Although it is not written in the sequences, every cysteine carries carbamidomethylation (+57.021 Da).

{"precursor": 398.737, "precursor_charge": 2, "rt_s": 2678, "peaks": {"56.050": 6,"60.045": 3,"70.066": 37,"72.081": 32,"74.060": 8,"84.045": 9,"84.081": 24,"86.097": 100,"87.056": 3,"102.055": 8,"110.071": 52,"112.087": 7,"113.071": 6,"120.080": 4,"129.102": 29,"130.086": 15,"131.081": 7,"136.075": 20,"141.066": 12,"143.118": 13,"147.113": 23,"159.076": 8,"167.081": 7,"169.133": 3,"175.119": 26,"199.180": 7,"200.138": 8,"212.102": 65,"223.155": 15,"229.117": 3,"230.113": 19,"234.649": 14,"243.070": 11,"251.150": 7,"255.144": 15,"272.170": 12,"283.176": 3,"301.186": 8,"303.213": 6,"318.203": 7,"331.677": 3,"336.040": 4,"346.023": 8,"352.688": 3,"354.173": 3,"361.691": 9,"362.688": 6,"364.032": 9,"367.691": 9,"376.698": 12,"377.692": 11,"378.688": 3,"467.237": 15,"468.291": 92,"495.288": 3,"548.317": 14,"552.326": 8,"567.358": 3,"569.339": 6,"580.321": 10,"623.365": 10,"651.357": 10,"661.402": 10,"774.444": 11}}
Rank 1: GTAVPVPR
P(correct): 95%
Modifications: none
Elemental formula: C35H61N11O10
Monoisotopic mass: 795.4603 Da
Bond coverage: 5 of 7
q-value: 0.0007
Neutral mass: 795.459 Da
Residues the ladder does not order: G1-T2, P5-V6
Annotated peaks: 175.119 [y1] | 272.170 [y2] | 468.291 [y4] | 234.649 [y4^2] | 567.358 [y5] | 159.076 [b2] | 230.113 [b3] | 255.144 [y2-NH3] | 141.066 [b2-H2O] | 212.102 [b3-H2O] | 131.081 [a2] | 70.066 [imm. P] | 72.081 [imm. V] | 74.060 [imm. T] | 112.087 [imm. R-NH3]

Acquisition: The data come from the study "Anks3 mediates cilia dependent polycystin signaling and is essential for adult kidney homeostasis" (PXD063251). Biological source: Mus musculus. The sample: strain: Pkd1 flox/flox; Pax8rtTA; TetOCre; material: primary kidney cell culture; extract: anti-Anks3 immunoprecipitate, 75 kDa gel band. Protein digestion was performed with trypsin. Instrument of acquisition: Q Exactive Plus.